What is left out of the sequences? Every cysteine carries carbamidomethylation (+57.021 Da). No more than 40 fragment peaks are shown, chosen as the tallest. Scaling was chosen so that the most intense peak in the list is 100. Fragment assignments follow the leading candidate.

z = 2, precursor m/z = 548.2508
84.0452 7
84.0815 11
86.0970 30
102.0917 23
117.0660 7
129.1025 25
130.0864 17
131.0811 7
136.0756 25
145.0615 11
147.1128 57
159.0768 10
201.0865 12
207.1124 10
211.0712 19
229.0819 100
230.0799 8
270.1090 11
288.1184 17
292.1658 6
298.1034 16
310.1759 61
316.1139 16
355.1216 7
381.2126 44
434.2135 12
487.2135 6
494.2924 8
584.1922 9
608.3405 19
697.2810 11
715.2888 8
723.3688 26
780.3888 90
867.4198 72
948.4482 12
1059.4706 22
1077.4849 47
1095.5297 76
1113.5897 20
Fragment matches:
147.1128	y1
310.1759	y2
381.2126	y3
494.2924	y4
608.3405	y5
723.3688	y6
780.3888	y7
867.4198	y8
434.2135	y8 2+
229.0819	b2
316.1139	b3
715.2888	b7
129.1025	y1-H2O
130.0864	y1-NH3
292.1658	y2-H2O
211.0712	b2-H2O
298.1034	b3-H2O
355.1216	b4-H2O
584.1922	b6-H2O
697.2810	b7-H2O
201.0865	a2
288.1184	a3
117.0660	internal SG-CO
131.0811	internal AS-CO
145.0615	internal SG
159.0768	internal AS
84.0452	immonium E-H2O
84.0815	immonium K-NH3
86.0970	immonium L/I
136.0756	immonium Y
What it could be:
1. [+27.9949]-EASGDNLAYK (80%)
2. something else (20%)
Neutral mass: 1094.487 Da

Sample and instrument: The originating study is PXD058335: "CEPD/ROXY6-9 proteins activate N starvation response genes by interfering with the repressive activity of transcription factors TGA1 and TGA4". Sample: Arabidopsis thaliana. Sample conditions: strain: Col-0; material: root; treatment: biotin 150 µM, 1 h; extract: streptavidin pull-down of biotinylated proteins. The digestion used trypsin. The instrument was Q Exactive HF. The peak lists were processed by MaxQuant, which moves fragments of known charge to their 1+ m/z.